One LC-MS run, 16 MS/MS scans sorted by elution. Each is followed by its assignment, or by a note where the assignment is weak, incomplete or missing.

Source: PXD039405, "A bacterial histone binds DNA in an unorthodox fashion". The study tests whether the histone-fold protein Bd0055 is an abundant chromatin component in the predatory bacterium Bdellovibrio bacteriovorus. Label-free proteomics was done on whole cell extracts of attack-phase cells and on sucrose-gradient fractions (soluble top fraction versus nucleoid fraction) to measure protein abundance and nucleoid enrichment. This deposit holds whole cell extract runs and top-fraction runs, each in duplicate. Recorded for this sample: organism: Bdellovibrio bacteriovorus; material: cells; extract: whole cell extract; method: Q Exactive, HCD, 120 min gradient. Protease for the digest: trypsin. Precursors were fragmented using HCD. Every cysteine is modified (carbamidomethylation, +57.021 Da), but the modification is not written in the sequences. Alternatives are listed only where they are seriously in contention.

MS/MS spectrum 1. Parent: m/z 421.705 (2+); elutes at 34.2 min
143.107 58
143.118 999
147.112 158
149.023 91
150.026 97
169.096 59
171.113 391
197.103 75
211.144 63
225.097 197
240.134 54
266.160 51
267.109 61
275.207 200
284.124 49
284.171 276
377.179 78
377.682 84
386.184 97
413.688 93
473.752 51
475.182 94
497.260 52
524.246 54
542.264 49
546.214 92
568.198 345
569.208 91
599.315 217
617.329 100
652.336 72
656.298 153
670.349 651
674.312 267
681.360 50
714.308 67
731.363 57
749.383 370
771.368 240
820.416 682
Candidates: unidentified
Precursor neutral mass: 841.395 Da

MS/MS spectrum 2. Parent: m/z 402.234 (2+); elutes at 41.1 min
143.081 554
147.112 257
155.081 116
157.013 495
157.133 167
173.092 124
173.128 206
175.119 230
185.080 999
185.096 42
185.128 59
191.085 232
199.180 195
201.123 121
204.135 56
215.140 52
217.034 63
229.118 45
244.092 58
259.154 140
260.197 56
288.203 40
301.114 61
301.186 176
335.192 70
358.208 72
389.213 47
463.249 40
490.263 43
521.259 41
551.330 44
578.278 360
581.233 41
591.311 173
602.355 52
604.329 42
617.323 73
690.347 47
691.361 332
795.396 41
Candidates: not identified
Precursor neutral mass: 802.453 Da

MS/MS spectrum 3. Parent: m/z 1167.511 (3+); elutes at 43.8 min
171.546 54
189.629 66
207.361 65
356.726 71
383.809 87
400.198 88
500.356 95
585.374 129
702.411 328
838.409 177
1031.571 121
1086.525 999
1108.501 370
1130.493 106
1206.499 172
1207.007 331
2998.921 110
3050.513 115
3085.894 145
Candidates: no peptide assigned
Precursor neutral mass: 3499.511 Da

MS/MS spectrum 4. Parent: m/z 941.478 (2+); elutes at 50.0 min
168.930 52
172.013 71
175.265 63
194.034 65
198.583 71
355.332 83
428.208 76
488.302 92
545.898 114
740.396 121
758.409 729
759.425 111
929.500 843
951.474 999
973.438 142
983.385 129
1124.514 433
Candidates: unidentified
Precursor neutral mass: 1880.941 Da

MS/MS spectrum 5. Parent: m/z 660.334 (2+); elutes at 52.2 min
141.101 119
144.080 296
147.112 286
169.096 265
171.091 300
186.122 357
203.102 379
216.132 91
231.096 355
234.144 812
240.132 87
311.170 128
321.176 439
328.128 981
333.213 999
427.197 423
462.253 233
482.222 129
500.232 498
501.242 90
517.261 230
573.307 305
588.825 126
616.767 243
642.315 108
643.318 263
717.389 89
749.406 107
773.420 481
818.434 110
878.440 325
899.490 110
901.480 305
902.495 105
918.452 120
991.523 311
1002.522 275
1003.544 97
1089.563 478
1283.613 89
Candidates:
* TESTQSLNNGLR [probable, 85%]
Precursor neutral mass: 1318.653 Da
Order taken from the database: T1-E2, S6-L7, N8-R12
Fragment annotation:
141.101 119 unknown
144.080 296 unknown
147.112 286 unknown
169.096 265 unknown
171.091 300 unknown
186.122 357 unknown
203.102 379 a2
216.132 91 unknown
231.096 355 b2
234.144 812 unknown
240.132 87 unknown
311.170 128 unknown
321.176 439 unknown
328.128 981 unknown
333.213 999 unknown
427.197 423 unknown
462.253 233 unknown
482.222 129 unknown
500.232 498 unknown
501.242 90 unknown
517.261 230 unknown
573.307 305 y5
588.825 126 unknown
616.767 243 unknown
642.315 108 unknown
643.318 263 unknown
717.389 89 unknown
749.406 107 unknown
773.420 481 y7
818.434 110 unknown
878.440 325 unknown
899.490 110 unknown
901.480 305 y8
902.495 105 unknown
918.452 120 unknown
991.523 311 unknown
1002.522 275 y9
1003.544 97 unknown
1089.563 478 y10
1283.613 89 unknown

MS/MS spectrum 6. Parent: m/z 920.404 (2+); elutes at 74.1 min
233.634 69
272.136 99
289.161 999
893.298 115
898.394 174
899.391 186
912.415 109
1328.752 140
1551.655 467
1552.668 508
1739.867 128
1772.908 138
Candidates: not identified
Precursor neutral mass: 1838.793 Da

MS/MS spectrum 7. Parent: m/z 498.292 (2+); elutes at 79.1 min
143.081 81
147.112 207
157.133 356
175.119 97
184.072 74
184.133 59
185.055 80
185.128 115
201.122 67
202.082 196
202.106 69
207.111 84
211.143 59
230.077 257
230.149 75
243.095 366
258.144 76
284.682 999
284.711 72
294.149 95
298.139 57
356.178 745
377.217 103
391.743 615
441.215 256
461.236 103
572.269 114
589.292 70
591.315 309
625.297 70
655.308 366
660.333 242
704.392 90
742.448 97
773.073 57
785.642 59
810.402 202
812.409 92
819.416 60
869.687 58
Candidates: unknown
Precursor neutral mass: 994.569 Da

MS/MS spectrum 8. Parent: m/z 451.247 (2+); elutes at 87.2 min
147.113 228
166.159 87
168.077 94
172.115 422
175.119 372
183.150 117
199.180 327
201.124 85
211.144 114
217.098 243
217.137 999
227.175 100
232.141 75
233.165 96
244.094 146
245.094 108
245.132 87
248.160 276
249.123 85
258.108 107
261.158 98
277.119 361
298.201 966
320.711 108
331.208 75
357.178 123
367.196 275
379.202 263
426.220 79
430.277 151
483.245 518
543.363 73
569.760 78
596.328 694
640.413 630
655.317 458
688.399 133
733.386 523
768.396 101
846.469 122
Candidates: no confident match
Precursor neutral mass: 900.479 Da
Part of the spectrum fits: ILQDMGAEVIHLGHNR [z=4] - y1 (175.119), b2 (227.175), y3 (426.220), y4 (483.245), y5 (596.328), y6 (733.386), y7 (846.469)

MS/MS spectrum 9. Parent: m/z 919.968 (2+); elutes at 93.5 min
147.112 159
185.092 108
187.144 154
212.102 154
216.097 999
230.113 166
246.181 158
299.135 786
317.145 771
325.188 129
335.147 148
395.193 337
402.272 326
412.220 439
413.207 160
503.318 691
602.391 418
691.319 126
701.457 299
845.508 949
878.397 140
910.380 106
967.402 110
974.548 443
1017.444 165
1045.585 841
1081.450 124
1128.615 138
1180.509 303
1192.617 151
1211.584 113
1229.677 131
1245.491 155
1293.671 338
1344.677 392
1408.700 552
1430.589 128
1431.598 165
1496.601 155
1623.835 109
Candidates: unknown
Precursor neutral mass: 1837.921 Da

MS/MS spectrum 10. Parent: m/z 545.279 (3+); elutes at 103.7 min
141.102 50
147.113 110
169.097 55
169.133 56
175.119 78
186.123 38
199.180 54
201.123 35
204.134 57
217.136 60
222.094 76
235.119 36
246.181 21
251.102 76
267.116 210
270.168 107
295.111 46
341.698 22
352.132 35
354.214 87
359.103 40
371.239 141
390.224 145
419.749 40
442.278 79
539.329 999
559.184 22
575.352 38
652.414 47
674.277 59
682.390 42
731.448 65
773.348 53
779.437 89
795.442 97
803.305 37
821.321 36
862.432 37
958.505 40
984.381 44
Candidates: none found
Precursor neutral mass: 1632.815 Da
Part of the spectrum fits: LMEACDTYIPAPVR [z=3] - y1 (175.119), y3 (371.239), y4 (442.278), y5 (539.329), y6 (652.414), b7 (821.321), b8 (984.381)

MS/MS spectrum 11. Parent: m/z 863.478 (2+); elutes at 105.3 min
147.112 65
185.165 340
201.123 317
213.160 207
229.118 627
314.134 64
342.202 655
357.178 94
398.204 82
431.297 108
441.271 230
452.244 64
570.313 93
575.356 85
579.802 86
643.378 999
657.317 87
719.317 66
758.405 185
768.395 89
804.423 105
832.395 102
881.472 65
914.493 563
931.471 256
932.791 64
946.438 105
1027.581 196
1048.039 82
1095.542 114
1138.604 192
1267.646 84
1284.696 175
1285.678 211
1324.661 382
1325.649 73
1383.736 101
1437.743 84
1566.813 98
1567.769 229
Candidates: no confident match
Precursor neutral mass: 1724.941 Da

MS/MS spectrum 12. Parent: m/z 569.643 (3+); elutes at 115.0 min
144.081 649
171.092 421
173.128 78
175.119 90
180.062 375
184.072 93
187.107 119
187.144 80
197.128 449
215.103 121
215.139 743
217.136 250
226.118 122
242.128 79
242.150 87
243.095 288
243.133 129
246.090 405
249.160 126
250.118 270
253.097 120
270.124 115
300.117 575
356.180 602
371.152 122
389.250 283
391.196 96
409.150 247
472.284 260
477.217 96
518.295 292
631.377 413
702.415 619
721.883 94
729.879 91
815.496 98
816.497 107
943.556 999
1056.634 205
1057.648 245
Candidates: not identified
Precursor neutral mass: 1705.907 Da

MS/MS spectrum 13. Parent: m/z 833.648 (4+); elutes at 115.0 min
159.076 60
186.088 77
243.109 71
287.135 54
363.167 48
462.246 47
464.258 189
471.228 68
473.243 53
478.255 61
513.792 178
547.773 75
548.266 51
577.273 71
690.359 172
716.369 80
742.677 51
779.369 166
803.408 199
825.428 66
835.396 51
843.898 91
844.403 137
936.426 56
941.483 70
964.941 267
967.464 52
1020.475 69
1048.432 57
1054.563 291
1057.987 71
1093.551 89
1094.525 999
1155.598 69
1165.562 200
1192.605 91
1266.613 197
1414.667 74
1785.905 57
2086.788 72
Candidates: no reliable match
Precursor neutral mass: 3330.563 Da

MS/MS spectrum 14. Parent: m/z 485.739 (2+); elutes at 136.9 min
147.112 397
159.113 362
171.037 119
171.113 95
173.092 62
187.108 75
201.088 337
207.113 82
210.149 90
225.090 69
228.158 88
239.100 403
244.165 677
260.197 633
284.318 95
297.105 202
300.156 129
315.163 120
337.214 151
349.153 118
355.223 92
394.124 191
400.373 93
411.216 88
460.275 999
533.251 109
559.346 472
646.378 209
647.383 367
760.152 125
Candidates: unknown
Precursor neutral mass: 969.463 Da

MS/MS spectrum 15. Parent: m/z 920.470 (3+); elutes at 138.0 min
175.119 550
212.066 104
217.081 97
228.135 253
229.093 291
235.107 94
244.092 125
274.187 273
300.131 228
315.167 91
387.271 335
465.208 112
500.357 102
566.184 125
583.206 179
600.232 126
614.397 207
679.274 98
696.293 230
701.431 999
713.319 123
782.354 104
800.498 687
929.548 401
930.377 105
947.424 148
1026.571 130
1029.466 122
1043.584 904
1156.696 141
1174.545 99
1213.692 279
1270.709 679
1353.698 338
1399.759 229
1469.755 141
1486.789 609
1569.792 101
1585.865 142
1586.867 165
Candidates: no peptide assigned
Precursor neutral mass: 2758.388 Da

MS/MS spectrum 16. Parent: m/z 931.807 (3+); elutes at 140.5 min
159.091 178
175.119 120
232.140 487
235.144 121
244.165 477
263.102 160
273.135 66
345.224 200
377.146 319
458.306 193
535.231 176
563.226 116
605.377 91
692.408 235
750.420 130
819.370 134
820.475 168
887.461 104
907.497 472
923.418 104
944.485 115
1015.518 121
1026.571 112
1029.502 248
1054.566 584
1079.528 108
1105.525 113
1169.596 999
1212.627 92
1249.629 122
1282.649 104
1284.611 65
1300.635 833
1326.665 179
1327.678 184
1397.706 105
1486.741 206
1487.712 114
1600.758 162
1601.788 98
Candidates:
* IGPYEVCPIPTGLFGLDGGAMFGTVPK [probable, 90%]
Precursor neutral mass: 2792.399 Da
Order taken from the database: I1-C7, P8-I9, P10-G12, D17-V25, P26-K27
Fragment annotation:
159.091 178 unknown
175.119 120 unknown
232.140 487 unknown
235.144 121 unknown
244.165 477 y2
263.102 160 unknown
273.135 66 unknown
345.224 200 unknown
377.146 319 unknown
458.306 193 unknown
535.231 176 unknown
563.226 116 unknown
605.377 91 unknown
692.408 235 unknown
750.420 130 unknown
819.370 134 b7
820.475 168 unknown
887.461 104 unknown
907.497 472 unknown
923.418 104 unknown
944.485 115 unknown
1015.518 121 unknown
1026.571 112 unknown
1029.502 248 b9
1054.566 584 unknown
1079.528 108 y11
1105.525 113 unknown
1169.596 999 unknown
1212.627 92 unknown
1249.629 122 y13
1282.649 104 unknown
1284.611 65 b12
1300.635 833 unknown
1326.665 179 unknown
1327.678 184 unknown
1397.706 105 b13
1486.741 206 unknown
1487.712 114 unknown
1600.758 162 unknown
1601.788 98 b15